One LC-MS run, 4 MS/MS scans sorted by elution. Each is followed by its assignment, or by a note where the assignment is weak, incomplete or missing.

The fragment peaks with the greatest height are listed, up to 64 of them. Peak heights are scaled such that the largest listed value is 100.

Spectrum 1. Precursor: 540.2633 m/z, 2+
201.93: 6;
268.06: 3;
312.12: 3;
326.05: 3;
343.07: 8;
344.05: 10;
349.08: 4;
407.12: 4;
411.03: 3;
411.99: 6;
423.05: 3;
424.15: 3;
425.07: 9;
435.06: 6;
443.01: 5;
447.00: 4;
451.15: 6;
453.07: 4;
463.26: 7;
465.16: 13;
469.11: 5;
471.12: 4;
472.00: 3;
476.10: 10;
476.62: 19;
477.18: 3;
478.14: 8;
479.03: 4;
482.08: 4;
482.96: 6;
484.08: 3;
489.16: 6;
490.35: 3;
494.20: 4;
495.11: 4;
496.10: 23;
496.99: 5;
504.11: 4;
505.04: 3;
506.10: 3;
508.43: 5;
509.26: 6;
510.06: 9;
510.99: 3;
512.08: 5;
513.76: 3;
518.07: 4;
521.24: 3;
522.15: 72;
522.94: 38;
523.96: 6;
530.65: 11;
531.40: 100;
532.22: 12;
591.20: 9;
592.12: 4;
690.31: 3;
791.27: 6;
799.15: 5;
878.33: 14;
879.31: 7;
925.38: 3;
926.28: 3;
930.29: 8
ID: NSSTVLEDSK, leaning, 80% or anything else, doubtful, 20%
Assignments:
  201.93 b(2)
  349.08 y(3)
  471.12 b(5)-H2O
  478.14 y(4)
  489.16 b(5)
  531.40 parent-H2O(2+)
  591.20 y(5)
  592.12 y(5)+i
  690.31 y(6)
  791.27 y(7)
  878.33 y(8)
  879.31 y(8)+i

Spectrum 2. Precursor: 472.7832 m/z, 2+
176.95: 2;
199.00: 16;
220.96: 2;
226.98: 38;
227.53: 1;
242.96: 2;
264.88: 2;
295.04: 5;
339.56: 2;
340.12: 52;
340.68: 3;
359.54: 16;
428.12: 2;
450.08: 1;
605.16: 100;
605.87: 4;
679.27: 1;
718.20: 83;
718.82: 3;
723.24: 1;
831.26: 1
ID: IIIPDFAR, leaning, 70% or anything else, doubtful, 30%
Assignments:
  199.00 a(2)
  226.98 b(2)
  340.12 b(3)
  359.54 y(6)(2+)
  605.16 y(5)
  718.20 y(6)

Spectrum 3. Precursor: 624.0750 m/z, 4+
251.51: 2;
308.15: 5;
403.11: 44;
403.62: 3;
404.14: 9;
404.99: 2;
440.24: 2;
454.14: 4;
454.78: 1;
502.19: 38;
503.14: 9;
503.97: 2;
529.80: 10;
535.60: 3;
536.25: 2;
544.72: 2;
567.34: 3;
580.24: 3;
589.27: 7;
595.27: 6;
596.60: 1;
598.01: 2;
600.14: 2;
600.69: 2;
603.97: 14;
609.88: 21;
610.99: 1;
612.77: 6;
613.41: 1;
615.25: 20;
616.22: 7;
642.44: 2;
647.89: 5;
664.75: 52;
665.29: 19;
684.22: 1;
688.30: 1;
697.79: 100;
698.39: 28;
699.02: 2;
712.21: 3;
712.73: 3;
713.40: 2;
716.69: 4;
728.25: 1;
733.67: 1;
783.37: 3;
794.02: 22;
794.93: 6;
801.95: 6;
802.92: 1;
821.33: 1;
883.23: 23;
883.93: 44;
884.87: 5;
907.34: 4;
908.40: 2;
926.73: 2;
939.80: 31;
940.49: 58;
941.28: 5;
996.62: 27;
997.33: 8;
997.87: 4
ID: no reliable match

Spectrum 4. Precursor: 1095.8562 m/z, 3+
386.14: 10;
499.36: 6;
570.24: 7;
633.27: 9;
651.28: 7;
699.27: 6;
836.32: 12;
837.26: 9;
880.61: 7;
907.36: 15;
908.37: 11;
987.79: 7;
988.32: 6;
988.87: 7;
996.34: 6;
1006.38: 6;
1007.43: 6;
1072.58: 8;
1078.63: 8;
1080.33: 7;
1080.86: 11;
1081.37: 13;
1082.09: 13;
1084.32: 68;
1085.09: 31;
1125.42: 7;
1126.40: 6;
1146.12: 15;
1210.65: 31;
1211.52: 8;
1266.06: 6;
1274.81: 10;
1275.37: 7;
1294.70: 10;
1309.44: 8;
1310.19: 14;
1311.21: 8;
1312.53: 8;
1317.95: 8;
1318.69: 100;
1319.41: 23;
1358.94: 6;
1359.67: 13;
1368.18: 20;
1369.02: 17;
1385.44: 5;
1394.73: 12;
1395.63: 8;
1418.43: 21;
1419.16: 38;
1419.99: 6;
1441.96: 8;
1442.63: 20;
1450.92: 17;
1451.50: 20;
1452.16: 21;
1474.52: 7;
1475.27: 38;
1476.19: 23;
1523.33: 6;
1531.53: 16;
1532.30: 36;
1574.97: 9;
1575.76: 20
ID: HSILTVSEEEWNTGETYTCVVAHEALPNR, confident, 99%
Assignments:
  386.14 y(3)
  499.36 y(4)
  570.24 y(5)
  633.27 b(6)-H2O
  651.28 b(6)
  699.27 y(6)
  836.32 y(7)
  880.61 y(16)(2+)
  907.36 y(8) or b(16)(2+)
  988.87 b(17)(2+)
  996.34 b(9)
  1006.38 y(9)
  1081.37 y(19)(2+)
  1082.09 b(19)-H2O(2+)
  1125.42 b(10)
  1274.81 y(22)(2+)
  1317.95 y(23)(2+)
  1418.43 y(25)(2+)
  1441.96 b(26)-H2O(2+)
  1450.92 b(26)(2+)
  1531.53 y(27)(2+)
  1574.97 y(28)(2+)

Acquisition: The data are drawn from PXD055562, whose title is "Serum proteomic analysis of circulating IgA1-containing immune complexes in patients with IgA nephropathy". Sample: Homo sapiens. The study asks which serum proteins travel with IgA1 in circulating immune complexes in IgA nephropathy. Serum IgA1 from patients and healthy controls was purified and separated by size exclusion chromatography into three molecular forms: immune complexes, polymeric IgA1 and monomeric IgA1. Each form was proteolytically digested and its proteome profiled by LC-MS. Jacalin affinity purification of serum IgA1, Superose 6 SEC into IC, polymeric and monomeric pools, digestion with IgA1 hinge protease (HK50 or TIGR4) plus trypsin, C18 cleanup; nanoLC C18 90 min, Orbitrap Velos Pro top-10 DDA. Recorded for this sample: material: blood serum; extract: IgA1 immune complex fraction. The peptides result from digestion with trypsin. Spectra from LTQ Orbitrap Velos. Low-resolution MS/MS; allow 0.5 m/z on fragment masses.